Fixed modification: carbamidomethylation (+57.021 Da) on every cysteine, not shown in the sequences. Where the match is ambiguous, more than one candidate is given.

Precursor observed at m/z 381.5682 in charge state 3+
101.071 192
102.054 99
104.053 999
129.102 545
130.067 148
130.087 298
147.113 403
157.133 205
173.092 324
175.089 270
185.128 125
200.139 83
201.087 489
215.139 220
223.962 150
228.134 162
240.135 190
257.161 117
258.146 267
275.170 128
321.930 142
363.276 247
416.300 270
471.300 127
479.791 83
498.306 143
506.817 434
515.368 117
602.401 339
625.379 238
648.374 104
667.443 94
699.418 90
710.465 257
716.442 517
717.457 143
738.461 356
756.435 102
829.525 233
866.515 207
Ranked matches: {"IAELNSVIRK": 0.99}
Formula: C50H91N15O15
Error: +0.8 ppm
Explained intensity: 35%
Bonds covered: 7 of 9
Protein: Janus kinase and microtubule-interacting protein 1 (JAKMIP1, Q96N16)
Location: 294-303
Residues whose order the peaks leave open: I1-A2, I8-R9
Fragment assignments:
- 102.054: imm E
- 129.102: y1-H2O
- 130.087: y1-NH3
- 147.113: y1
- 157.133: a2
- 185.128: b2
- 200.139: y3-NH3++
- 416.300: y3
- 479.791: y8++
- 515.368: y4
- 602.401: y5
- 699.418: y6-NH3
- 716.442: y6
- 829.525: y7

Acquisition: The sample was prepared from Homo sapiens. The proteins had been digested by trypsin. Peptide fragmentation: HCD.